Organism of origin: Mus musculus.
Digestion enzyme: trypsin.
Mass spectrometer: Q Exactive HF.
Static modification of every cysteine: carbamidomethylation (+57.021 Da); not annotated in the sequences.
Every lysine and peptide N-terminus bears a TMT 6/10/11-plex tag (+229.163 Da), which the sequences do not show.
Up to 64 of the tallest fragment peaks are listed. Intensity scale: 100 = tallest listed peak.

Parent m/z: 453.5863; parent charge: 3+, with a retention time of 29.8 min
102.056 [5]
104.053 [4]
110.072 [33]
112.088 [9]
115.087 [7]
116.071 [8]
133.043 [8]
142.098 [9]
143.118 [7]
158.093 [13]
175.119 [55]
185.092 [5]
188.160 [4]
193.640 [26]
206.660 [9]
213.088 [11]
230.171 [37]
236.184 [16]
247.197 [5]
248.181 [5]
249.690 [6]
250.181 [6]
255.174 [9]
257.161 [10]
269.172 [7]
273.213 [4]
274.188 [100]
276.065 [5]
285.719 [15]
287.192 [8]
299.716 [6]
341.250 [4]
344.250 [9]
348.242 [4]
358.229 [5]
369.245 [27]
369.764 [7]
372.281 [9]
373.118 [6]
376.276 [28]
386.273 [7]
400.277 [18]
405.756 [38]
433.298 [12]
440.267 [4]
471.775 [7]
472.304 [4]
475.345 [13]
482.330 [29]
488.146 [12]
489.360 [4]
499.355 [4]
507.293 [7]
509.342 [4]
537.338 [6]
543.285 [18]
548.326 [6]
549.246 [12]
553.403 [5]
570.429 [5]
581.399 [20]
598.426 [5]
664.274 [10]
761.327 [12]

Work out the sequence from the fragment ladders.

Precursor: m/z 453.5863; charge: 3+; neutral mass: 1357.737 Da.

From the C-terminus, the y series, with water plus one proton (19.018) as its origin:
y1 175.119: +156.101 = R
y2 274.188: +99.069 = V
y4 549.246: +275.058 = possibly C(+57.02) + D (order not shown)
y5 664.274: +115.028 = D
y6 761.327: +97.053 = P
From the last y ion to the intact peptide (MH+): 597.42 = an unassigned stretch

Series: b; read from: N-terminus; start: a proton (1.007):
b1 386.273: +385.266 = R with the terminal +229.16
b2 499.355: +113.082 = L/I
b3 598.426: +99.071 = V

Together the steps give RLVPD<275.058>VR, with each open stretch written as its mass. L stands for leucine or isoleucine, which have the same mass.

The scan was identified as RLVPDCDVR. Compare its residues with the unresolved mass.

- C[Carbamidomethyl]D: calculated 275.058, observed 275.058
Whole peptide: calculated 1357.734 Da, measured 1357.737.

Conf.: high
Labelled peaks:
274.188	y_2
175.119	y_1
405.756	b_5++
230.171	intact tag
482.330	b_2-NH3
193.640	b_1++
581.399	b_3-NH3
543.285	b_7++
158.093	y_1-NH3
549.246	y_4
488.146	int(PDCD)
761.327	y_6
213.088	int(PD)
257.161	y_2-NH3
664.274	y_5
112.088	immonium R-NH3
133.043	immonium C(cam)
386.273	b_1
250.181	b_2++
299.716	b_3++
373.118	int(PDC)
570.429	a_3
598.426	b_3
276.065	int(DC)
185.092	int(PD-CO)
499.355	b_2
348.242	b_4++